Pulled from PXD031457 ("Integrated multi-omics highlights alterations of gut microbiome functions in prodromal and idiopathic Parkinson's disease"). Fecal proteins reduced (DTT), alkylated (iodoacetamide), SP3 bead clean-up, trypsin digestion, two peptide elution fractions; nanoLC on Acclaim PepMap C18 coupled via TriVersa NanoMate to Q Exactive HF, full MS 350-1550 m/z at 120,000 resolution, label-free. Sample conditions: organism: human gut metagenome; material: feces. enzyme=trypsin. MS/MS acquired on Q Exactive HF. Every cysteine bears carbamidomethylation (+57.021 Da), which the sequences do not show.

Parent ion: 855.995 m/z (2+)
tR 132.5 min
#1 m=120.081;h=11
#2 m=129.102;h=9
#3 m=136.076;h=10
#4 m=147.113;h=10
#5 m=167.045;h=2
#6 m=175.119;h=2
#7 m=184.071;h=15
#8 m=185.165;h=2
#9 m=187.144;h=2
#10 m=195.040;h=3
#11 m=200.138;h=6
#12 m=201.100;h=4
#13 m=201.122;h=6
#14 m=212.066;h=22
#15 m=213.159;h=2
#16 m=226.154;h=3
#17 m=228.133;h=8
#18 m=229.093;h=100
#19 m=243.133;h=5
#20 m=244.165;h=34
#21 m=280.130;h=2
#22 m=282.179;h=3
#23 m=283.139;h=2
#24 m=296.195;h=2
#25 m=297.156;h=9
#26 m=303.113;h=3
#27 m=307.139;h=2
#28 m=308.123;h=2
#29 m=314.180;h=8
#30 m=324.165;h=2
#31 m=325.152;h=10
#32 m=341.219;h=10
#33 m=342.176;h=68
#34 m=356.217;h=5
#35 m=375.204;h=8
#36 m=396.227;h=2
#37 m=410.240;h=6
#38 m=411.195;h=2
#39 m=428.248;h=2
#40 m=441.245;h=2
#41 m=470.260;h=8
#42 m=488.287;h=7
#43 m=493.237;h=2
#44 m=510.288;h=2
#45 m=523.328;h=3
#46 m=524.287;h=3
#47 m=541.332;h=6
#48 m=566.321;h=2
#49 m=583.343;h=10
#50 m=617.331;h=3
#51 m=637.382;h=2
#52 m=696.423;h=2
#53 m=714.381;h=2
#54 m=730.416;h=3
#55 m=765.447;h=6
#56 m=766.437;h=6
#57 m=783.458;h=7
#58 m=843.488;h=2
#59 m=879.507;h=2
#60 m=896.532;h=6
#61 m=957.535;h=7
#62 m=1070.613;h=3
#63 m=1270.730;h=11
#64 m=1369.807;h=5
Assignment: NNLVSLINLLELMPK - moderate; alternatively NNIVSLINLLELMPK - very low
Precursor neutral mass: 1709.975 Da
Identified fragments for the leading candidate: 229.093 = b_2, 342.176 = b_3, 244.165 = y_2, 212.066 = b_2-NH3, 1270.730 = y_11, 341.219 = internal LIN, 325.152 = b_3-NH3, 147.113 = y_1, 129.102 = y_1-H2O, 470.260 = internal NLLE, 375.204 = y_3, 228.133 = internal NL, 314.180 = a_3, 488.287 = y_4, 957.535 = y_8, 200.138 = internal NL-CO, 201.122 = internal SL, 356.217 = internal LLE, 1369.807 = y_12, 243.133 = internal LE, 201.100 = a_2, 226.154 = y_2-H2O, 617.331 = y_5, 1070.613 = y_9, 730.416 = y_6, 185.165 = internal LV-CO, 324.165 = b_3-H2O, 428.248 = internal SLIN, 843.488 = y_7, 213.159 = internal LV, 441.245 = b_4